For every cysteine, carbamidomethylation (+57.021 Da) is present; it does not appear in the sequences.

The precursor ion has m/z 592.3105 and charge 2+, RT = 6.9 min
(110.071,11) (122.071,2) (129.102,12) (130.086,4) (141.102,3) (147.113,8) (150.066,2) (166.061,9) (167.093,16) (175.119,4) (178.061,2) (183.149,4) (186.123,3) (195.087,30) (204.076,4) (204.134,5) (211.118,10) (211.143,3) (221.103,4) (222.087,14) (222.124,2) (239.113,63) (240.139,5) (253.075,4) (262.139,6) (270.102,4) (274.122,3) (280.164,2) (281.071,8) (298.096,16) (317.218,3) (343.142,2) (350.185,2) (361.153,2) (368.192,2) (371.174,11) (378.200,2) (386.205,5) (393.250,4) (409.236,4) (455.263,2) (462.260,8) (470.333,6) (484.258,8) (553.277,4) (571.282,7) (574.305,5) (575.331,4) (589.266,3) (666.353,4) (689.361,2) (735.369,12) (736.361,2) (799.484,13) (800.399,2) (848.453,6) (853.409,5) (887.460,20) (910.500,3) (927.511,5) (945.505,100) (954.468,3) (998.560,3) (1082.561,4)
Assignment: THPICLSLDK - confident
Calculated mass: 1182.6067 Da
Mass error: -0.2 ppm
Backbone bonds with an ion: 7 of 9
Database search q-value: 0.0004
Precursor neutral mass: 1182.606 Da
Stretches of unproven order: C5-L6, S7-L8
Ions assigned:
110.071 H immonium
129.102 y(1)-H2O
130.086 y(1)-NH3
147.113 y(1)
183.149 internal PI-CO
211.118 a(2)
211.143 internal PI
221.103 b(2)-H2O
239.113 b(2)
262.139 y(2)
274.122 internal IC
343.142 internal CLS-H2O
361.153 internal CLS
368.192 y(6)^2
371.174 internal PIC
462.260 y(4)
484.258 internal PICL
735.369 y(6)
848.453 y(7)
945.505 y(8)
1082.561 y(9)

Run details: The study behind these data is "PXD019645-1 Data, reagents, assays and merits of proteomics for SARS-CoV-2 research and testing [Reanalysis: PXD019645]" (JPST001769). Digested with trypsin. The spectra were recorded on Orbitrap Fusion Lumos.